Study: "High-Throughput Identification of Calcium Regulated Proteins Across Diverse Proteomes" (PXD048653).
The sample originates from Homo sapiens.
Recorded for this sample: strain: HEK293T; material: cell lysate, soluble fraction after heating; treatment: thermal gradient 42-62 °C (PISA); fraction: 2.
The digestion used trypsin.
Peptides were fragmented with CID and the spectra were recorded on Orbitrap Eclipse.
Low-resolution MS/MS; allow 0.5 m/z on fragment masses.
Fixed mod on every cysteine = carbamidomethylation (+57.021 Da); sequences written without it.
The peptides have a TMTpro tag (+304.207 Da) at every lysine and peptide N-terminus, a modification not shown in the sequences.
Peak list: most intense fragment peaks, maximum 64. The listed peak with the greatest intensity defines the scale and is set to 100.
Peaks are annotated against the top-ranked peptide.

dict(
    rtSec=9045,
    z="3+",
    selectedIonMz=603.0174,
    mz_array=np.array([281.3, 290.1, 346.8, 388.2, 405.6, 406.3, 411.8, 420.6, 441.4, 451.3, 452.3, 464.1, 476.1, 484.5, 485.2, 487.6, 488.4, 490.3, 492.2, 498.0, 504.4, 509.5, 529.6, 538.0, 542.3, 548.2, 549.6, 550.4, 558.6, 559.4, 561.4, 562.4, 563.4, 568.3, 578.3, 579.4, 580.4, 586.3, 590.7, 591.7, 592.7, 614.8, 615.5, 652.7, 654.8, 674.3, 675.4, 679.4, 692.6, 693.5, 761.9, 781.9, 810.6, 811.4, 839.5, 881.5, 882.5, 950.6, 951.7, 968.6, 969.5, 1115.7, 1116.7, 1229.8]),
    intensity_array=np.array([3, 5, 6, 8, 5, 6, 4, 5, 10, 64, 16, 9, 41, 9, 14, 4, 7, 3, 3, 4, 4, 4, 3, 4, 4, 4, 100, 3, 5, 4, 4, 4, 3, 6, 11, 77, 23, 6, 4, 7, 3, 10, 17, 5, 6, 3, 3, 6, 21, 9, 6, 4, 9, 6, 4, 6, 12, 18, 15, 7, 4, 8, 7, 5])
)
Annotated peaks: 451.3 (y1), 579.4 (y2), 692.6 (y3), 346.8 (y3^2), 839.5 (y4), 464.1 (y5^2), 810.6 (b4), 881.5 (b5), 441.4 (b5^2), 968.6 (b6), 485.2 (b6^2), 1115.7 (b7), 614.8 (b8^2), 561.4 (y2-H2O), 950.6 (b6-H2O), 476.1 (b6-H2O^2), 452.3 (y1 isotope), 580.4 (y2 isotope), 969.5 (b6 isotope), 1116.7 (b7 isotope)
Sequences that fit:
  YWGVASFLQK (confidence 0.99)
Elemental formula: C75[13C]14H133N15[15N]4O20
Calculated mass: 1806.0325 Da
Error: -1.2 ppm
Explained intensity: 51%
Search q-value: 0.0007
Organism: Homo sapiens
Measured neutral mass: 1806.030 Da
Residues whose order the peaks leave open: Y1-V4